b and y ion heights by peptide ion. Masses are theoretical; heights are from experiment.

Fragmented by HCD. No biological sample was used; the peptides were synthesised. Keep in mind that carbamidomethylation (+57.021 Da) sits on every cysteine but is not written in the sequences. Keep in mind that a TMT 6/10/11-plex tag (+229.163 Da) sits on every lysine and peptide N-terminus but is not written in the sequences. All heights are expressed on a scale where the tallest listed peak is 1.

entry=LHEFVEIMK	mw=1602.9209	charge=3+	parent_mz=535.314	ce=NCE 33
# Product m/z,rel_int,ion
378.716,1.00,b4++
305.182,0.90,b3++
507.316,0.53,y2
376.276,0.45,y1
492.771,0.33,b6++
428.250,0.24,b5++
620.400,0.20,y3
749.443,0.20,y4
609.356,0.19,b3
240.660,0.14,b2++
480.313,0.14,b2
756.424,0.11,b4
343.254,0.07,b1
984.535,0.06,b6
254.162,0.05,y2++
848.511,0.05,y5
855.493,0.04,b5
310.704,0.02,y3++
549.313,0.01,b7++
END

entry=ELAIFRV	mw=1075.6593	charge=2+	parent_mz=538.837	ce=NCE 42
# Product m/z,rel_int,ion
543.334,1.00,b3
656.418,0.54,b4
472.297,0.28,b2
359.213,0.26,b1
718.461,0.15,y6
803.486,0.12,b5
480.297,0.09,b6++
605.377,0.06,y5
274.187,0.05,y2
534.340,0.05,y4
118.086,0.03,y1
421.256,0.03,y3
END

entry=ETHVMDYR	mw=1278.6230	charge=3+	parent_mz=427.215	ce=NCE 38
# Product m/z,rel_int,ion
338.182,1.00,y2
460.260,0.48,b2
359.213,0.29,b1
175.119,0.21,y1
597.319,0.20,b3
584.250,0.16,y4
299.163,0.14,b3++
683.318,0.10,y5
453.209,0.06,y3
348.698,0.01,b4++
471.731,0.01,b6++
696.388,0.01,b4
END

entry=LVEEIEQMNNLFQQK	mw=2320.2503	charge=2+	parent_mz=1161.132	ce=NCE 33
# Product m/z,rel_int,ion
700.408,1.00,b4
343.254,0.81,b1
813.492,0.65,b5
442.323,0.61,b2
632.393,0.58,y3
376.276,0.55,y1
504.334,0.55,y2
942.535,0.52,b6
571.365,0.48,b3
1070.593,0.48,b7
779.461,0.45,y4
1120.631,0.32,y7
1201.634,0.26,b8
1006.588,0.19,y6
1251.672,0.19,y8
892.545,0.16,y5
1508.773,0.16,y10
1429.719,0.13,b10
1379.730,0.06,y9
END

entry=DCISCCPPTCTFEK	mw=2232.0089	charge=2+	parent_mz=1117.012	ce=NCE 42
# Product m/z,rel_int,ion
505.228,1.00,b2
345.197,0.75,b1
376.276,0.43,y1
705.344,0.32,b4
618.312,0.29,b3
505.318,0.22,y2
865.375,0.17,b5
652.387,0.14,y3
1111.566,0.11,y7
1208.618,0.10,y8
1025.405,0.09,b6
753.434,0.08,y4
913.465,0.06,y5
1014.513,0.06,y6
604.813,0.04,y8++
END

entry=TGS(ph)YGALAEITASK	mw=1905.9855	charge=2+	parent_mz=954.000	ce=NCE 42
# Product m/z,rel_int,ion
463.308,1.00,y2
376.276,0.99,y1
635.393,0.72,y4
331.218,0.71,b1
388.239,0.63,b2
534.345,0.62,y3
948.556,0.23,y7
877.519,0.21,y6
846.360,0.10,b6
1189.699,0.07,y10
775.323,0.05,b5
959.444,0.04,b7
1132.677,0.04,y9
555.238,0.03,b3
1030.481,0.02,b8
1159.523,0.02,b9
1352.762,0.01,y11
END

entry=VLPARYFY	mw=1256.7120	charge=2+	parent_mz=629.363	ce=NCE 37
# Product m/z,rel_int,ion
442.323,1.00,b2
816.404,0.70,y6
329.239,0.65,b1
929.488,0.65,y7
383.760,0.42,b5++
610.413,0.27,b4
329.150,0.22,y2
182.081,0.13,y1
465.292,0.07,b6++
719.351,0.07,y5
538.826,0.06,b7++
648.314,0.06,y4
END

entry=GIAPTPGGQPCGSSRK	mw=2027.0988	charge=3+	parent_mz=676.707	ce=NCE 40
# Product m/z,rel_int,ion
471.313,1.00,b3
680.354,0.91,y11++
400.276,0.88,b2
376.276,0.73,y1
669.413,0.65,b5
1020.546,0.59,y7
287.192,0.51,b1
1359.700,0.34,y11
779.404,0.29,y13++
510.777,0.25,y7++
814.922,0.19,y14++
1008.568,0.15,b9
730.878,0.13,y12++
880.509,0.12,b8
1262.647,0.12,y10
1205.626,0.11,y9
1557.801,0.10,y13
568.366,0.07,b4
310.208,0.06,y3++
603.317,0.06,y9++
631.827,0.06,y10++
823.488,0.06,b7
END

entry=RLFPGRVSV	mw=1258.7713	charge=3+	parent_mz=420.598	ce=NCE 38
# Product m/z,rel_int,ion
614.362,1.00,y6
193.639,0.83,b1++
205.118,0.38,y2
323.716,0.38,b3++
400.753,0.36,b5++
517.309,0.35,y5
307.685,0.32,y6++
118.086,0.24,y1
372.242,0.22,b4++
250.181,0.15,b2++
386.271,0.11,b1
761.430,0.10,y7
874.515,0.08,y8
460.288,0.05,y4
478.803,0.04,b6++
800.498,0.04,b5
499.355,0.02,b2
646.424,0.02,b3
304.187,0.01,y3
END

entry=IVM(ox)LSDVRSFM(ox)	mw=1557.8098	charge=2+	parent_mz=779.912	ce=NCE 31
# Product m/z,rel_int,ion
655.323,1.00,y5
904.501,0.60,b6
343.254,0.56,b1
442.323,0.27,b2
166.053,0.14,y1
697.389,0.12,b10++
589.358,0.09,b3
313.122,0.08,y2
400.154,0.06,y3
580.339,0.06,b8++
623.855,0.06,b9++
970.466,0.06,y8
1216.570,0.06,y10
857.382,0.05,y7
789.474,0.04,b5
1003.570,0.04,b7
END